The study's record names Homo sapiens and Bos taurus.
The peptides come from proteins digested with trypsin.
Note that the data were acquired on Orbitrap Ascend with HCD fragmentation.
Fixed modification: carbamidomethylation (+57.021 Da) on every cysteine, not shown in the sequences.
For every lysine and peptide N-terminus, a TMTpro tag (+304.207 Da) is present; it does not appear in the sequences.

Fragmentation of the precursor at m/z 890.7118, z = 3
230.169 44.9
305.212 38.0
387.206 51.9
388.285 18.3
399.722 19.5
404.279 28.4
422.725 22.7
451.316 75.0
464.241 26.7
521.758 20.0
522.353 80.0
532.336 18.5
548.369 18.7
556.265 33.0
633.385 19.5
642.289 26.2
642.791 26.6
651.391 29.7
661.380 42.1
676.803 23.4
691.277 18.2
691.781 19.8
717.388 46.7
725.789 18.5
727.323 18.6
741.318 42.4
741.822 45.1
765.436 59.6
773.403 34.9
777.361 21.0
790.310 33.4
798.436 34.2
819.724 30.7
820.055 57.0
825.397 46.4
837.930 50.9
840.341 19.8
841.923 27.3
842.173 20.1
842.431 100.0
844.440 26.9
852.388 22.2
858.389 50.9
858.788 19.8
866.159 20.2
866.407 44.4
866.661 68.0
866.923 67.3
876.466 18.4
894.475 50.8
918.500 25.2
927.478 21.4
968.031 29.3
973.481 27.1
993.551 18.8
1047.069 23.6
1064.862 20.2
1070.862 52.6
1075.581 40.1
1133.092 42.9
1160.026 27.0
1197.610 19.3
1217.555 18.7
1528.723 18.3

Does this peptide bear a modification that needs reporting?
Yes: phosphorylation on S7 and phosphorylation on S10.

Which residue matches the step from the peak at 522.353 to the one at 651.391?
Subtraction gives 129.038, which matches the residue mass of glutamate (E) (129.043).

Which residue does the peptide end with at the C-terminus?
The residue is lysine (K).

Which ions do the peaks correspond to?
ion	m/z
intact tag	305.21
b4++	399.72
b1	404.28
y1	451.32
b5++	464.24
b6++	521.76
y2	522.35
b2	532.34
b7-H3PO4++	556.27
a3	633.39
b9-H3PO4++	642.29
b9-H3PO4++ M+1	642.79
y3	651.39
b3	661.38
b9++	691.28
b9++ M+1	691.78
b10-H3PO4++	725.79
y4	765.44
b11-H3PO4++	790.31
b4	798.44
y5-H2O	876.47
y5	894.48
b5	927.48
y6	993.55

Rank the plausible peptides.
VQEHEDS[+79.9663]GDS[+79.9663]EVENEAK
Conf.: 0.99